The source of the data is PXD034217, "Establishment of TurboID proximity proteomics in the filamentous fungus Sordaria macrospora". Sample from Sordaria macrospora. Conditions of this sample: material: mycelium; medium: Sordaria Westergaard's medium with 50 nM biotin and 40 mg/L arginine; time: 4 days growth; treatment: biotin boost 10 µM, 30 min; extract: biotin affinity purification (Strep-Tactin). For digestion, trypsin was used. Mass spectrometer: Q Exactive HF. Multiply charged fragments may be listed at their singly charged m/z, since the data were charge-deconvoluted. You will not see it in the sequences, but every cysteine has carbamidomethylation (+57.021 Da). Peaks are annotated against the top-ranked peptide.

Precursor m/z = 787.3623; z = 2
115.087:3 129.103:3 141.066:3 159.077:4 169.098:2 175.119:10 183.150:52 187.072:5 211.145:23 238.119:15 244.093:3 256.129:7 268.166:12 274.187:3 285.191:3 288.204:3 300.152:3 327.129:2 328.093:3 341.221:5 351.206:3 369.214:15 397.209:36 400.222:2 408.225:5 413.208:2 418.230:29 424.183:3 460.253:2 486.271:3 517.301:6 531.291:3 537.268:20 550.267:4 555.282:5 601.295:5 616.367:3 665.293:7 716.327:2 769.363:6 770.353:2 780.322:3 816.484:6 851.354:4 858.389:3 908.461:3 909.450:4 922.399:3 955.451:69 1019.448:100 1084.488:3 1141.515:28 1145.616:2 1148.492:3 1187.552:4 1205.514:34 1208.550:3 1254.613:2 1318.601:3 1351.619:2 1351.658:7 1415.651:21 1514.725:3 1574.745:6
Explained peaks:
175.119 y1
550.267 y4
665.293 y5
780.322 y6
851.354 y7
922.399 y8
1019.448 y9
1148.492 y10
1205.514 y11
1318.601 y12
1415.651 y13
159.077 b2
256.129 b3
369.214 b4
555.282 b6
486.271 y4-CH4SO
601.295 y5-CH4SO
716.327 y6-CH4SO
955.451 y9-CH4SO
1084.488 y10-CH4SO
1141.515 y11-CH4SO
1351.658 y13-CH4SO
141.066 b2-H2O
238.119 b3-H2O
351.206 b4-H2O
408.225 b5-H2O
537.268 b6-H2O
341.221 a4
169.098 internal-PA
183.150 internal-PI-CO
187.072 internal-GE
211.145 internal-PI
268.166 internal-PIG
397.209 internal-PIGE
Top candidate: GTPIGEPAADDS[Formyl]LM[Oxidation]R
Chance of being right: 0.85
Could also be: none found
Theoretical neutral mass: 1572.7090 Da
Precursor mass error: +0.7 ppm
Cleavages seen: 11 of 14
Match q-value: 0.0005
Measured neutral mass: 1572.710 Da
Stretches of unproven order: G1-T2, S12-M14